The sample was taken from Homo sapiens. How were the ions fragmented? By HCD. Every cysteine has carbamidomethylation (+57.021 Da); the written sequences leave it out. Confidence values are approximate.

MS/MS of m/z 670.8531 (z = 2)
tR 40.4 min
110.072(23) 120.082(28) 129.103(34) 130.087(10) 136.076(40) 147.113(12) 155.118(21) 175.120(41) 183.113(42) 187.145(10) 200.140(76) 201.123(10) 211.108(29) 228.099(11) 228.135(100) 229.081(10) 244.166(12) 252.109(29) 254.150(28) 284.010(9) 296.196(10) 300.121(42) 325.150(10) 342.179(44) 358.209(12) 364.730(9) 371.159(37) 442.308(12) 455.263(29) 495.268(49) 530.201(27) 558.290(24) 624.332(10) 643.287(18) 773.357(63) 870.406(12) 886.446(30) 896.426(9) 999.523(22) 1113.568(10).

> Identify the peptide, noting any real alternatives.
NLNLIYDHNPK
Chance of being right: 99%

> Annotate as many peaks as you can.
- 228.135: b2
- 200.140: a2
- 773.357: y6
- 495.268: y4
- 342.179: b3
- 136.076: Y immonium
- 129.103: y1-H2O
- 886.446: y7
- 211.108: b2-NH3
- 455.263: b4
- 252.109: internal-HN
- 530.201: internal-YDHN
- 110.072: H immonium
- 999.523: y8
- 358.209: y3
- 244.166: y2
- 147.113: y1
- 1113.568: y9
- 325.150: b3-NH3
- 130.087: y1-NH3

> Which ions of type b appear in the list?
b2, b3 and b4.

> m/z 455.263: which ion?
Identity of m/z 455.263: b4 - the first 4 residues (NLNL), charge 1+.